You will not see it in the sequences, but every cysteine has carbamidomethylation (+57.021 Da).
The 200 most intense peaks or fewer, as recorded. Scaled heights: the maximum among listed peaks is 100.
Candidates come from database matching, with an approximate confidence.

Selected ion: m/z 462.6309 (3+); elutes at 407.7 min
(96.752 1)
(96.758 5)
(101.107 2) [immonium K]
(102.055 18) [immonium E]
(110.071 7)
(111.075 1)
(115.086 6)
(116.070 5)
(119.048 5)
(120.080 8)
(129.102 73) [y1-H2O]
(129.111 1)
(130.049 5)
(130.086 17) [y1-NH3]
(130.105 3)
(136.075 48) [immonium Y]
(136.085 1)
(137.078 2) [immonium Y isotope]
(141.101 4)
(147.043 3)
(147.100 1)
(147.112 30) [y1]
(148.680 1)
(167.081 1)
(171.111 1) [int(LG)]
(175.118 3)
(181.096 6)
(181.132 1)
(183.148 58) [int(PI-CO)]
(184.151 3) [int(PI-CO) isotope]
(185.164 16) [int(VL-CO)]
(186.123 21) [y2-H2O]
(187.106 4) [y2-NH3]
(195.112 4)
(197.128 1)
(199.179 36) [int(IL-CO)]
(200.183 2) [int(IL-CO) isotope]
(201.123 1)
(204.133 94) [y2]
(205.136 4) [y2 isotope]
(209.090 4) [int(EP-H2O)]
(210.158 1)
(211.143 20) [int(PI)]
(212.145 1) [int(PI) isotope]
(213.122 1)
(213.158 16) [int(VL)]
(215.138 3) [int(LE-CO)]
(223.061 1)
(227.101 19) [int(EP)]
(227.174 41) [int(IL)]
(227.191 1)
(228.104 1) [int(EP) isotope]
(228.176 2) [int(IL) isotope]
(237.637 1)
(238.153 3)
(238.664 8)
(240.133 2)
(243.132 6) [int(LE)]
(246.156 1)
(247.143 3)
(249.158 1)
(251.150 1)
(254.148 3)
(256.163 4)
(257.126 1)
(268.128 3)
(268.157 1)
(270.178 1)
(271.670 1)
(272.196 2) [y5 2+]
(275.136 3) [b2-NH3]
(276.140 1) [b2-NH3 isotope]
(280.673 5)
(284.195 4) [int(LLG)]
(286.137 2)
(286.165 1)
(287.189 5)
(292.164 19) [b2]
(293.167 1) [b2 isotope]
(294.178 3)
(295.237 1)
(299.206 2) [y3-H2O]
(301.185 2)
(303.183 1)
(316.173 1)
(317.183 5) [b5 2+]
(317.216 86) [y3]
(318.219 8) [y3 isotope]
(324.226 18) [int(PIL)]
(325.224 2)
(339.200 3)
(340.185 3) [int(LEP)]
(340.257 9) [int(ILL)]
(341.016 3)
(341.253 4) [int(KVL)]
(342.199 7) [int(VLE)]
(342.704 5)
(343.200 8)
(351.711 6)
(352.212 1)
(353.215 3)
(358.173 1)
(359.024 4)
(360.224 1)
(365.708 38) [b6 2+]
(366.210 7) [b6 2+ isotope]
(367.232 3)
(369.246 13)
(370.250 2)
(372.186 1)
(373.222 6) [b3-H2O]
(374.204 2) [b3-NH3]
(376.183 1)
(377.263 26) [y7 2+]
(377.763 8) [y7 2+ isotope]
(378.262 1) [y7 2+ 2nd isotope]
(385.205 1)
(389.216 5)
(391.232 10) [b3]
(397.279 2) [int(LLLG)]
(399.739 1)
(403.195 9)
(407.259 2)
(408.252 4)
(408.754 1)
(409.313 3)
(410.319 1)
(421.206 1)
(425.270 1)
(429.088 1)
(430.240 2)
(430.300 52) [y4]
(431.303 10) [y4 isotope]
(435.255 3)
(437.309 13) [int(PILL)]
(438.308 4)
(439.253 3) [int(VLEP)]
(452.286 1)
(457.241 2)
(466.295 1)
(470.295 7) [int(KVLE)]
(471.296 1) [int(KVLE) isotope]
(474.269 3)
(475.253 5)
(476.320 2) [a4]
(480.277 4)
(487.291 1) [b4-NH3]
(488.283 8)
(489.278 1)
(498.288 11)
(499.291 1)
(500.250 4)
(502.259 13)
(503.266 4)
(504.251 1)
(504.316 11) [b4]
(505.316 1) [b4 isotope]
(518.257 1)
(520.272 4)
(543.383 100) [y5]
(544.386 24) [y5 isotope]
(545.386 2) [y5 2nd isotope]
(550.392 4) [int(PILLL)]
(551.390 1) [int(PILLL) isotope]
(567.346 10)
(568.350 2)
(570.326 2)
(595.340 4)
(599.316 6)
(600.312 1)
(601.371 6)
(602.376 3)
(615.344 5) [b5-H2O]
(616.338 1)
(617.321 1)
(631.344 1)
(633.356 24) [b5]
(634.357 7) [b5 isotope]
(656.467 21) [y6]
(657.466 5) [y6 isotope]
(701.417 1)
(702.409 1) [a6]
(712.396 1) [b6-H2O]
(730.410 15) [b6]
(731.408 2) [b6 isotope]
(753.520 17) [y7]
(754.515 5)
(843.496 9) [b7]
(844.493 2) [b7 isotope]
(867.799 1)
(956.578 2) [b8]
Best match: YKVLEPILLLGK (confidence 99%)
Elemental formula: C68H116N14O16; Explained intensity: 77%; Residues whose order the peaks leave open: Y1-K2

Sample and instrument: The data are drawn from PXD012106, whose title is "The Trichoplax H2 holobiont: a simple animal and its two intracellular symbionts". The specimen is from Trichoplax sp. H2. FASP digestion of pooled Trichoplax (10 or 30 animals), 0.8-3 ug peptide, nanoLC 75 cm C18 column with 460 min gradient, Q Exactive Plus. Conditions of this sample: material: whole animals. Digestion enzyme: trypsin. The experiment used HCD for fragmentation.